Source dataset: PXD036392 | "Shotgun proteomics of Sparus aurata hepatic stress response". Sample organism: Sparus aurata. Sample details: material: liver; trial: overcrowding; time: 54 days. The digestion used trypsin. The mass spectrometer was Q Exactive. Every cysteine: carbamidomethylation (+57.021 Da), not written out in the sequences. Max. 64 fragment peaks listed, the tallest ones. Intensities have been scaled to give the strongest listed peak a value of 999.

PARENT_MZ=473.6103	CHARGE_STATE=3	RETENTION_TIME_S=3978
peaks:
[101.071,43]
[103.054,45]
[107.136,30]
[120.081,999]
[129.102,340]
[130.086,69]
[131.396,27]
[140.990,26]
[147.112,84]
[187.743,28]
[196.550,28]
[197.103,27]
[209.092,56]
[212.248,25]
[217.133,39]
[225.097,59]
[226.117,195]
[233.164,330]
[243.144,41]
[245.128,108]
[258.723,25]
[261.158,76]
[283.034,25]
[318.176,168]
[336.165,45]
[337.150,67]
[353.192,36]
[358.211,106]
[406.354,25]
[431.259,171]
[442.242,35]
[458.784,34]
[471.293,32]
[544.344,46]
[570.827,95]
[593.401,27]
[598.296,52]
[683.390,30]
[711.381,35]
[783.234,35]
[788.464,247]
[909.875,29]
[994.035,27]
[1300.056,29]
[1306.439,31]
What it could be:
1. FLQNKPFIIGNK	almost certain
Precursor error: +0.6 ppm
Explained intensity: 74%
Bond coverage: 7 of 11
Protein's organism: Sparus aurata
Marked peaks: Imm-Q (101.07) | Imm-F (120.08) | y_1-H2O (129.10) | y_1-NH3 (130.09) | y_1 (147.11) | int. PF-CO (217.13) | a_2 (233.16) | y_2-H2O (243.14) | int. PF (245.13) | b_2 (261.16) | y_3 (318.18) | int. PFI (358.21) | y_4 (431.26) | y_8²⁺ (458.78) | int. PFII (471.29) | y_5 (544.34) | b_10-H2O²⁺ (570.83) | b_6-NH3 (711.38) | y_7 (788.46)